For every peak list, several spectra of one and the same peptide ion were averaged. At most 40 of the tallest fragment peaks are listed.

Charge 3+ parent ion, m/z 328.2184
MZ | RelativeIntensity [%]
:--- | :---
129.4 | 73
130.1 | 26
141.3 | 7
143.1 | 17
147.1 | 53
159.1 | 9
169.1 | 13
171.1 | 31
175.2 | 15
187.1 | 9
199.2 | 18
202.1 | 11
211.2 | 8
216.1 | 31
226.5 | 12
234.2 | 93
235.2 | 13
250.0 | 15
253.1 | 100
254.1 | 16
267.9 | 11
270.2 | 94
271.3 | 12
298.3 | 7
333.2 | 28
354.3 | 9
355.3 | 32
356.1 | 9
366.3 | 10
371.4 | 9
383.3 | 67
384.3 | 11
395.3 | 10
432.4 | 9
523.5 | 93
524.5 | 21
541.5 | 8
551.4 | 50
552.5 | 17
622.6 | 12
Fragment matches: {"147.1": "y1 +K", "234.2": "y2 +S", "333.2": "y3 +V", "432.4": "y4 +V", "270.2": "b2 +LR", "383.3": "b3 +L", "551.4": "b5 +PA", "253.1": "b2-NH3", "355.3": "a3", "366.3": "b3-NH3 or b7-H2O++", "384.3": "b3 isotope", "552.5": "b5 isotope"}
Peptide call: LRLPAVVSK (confident, 99%)
Mods: none; Bond coverage: 6 of 8; Order not fixed by the main ion series: L1-R2, P4-A5

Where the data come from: The analysed material came from Zea mays. Note that fragmentation was by HCD. Fragment masses are of low resolution, good to about 0.5 m/z.